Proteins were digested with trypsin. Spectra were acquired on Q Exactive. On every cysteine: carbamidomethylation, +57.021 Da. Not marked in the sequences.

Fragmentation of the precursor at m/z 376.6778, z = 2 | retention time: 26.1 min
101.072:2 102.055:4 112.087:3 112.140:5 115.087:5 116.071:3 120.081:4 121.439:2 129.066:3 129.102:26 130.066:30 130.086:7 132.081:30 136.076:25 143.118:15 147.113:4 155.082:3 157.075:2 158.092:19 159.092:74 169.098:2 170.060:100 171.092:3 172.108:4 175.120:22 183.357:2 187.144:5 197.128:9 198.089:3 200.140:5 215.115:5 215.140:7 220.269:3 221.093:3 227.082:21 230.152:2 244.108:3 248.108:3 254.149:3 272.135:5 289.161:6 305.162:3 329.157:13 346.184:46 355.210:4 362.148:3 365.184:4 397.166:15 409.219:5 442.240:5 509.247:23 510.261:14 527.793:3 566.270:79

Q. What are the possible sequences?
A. {"WGYGGGR": "99%"}

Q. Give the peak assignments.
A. immonium R-NH3 (112.087) | immonium Y (136.076) | y1-NH3 (158.092) | immonium W (159.092) | y1 (175.120) | y2-NH3 (215.115) | int(GY) (221.093) | b2 (244.108) | y3-NH3 (272.135) | y3 (289.161) | y4-NH3 (329.157) | y4 (346.184) | y5 (509.247) | y6 (566.270)

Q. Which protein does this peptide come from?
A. Large ribosomal subunit protein uL3 (rplC, S5ZXC4, Treponema pedis), residues 123 to 129.